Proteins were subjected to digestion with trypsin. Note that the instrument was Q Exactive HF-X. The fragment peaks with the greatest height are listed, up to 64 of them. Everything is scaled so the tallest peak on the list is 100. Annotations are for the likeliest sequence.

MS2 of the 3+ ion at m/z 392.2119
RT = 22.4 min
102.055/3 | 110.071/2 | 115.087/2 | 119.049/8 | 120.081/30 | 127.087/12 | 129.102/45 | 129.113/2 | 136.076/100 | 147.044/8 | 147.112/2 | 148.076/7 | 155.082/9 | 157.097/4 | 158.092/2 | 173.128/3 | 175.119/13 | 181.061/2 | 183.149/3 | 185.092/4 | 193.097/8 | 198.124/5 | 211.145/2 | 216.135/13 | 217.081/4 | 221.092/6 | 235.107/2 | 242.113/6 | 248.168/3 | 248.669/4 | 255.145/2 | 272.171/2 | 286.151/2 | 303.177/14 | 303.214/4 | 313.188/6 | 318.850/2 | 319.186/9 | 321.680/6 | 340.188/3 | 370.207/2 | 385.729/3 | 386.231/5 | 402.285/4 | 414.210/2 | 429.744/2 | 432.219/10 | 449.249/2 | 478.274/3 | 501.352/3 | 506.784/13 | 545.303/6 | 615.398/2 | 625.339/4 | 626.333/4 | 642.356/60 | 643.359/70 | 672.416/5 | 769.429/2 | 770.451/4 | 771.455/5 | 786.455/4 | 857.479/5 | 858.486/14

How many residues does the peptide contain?
It contains 11 residues.

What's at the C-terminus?
R, arginine.

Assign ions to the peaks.
y1 175.119; y3 303.177; y4 432.219; y5 545.303; y6 642.356; y6++ 321.680; y7 770.451; y7++ 385.729; y8 857.479; y9+++ 318.850; b2 221.092; y1-NH3 158.092; y3-NH3 286.151; y4-H2O 414.210; a2 193.097; internal GP-CO 127.087; internal GP 155.082; internal PS-CO 157.097; internal PL-CO 183.149; internal PS 185.092; internal SK-H2O 198.124; internal PL 211.145; internal SK 216.135; internal GPS 242.113; internal PSK 313.188; internal PLQ(+0.98) 340.188; internal GPSK 370.207; imm R 129.113; imm Y 136.076

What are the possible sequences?
YGPSKPLQ(+0.98)GAR - 99%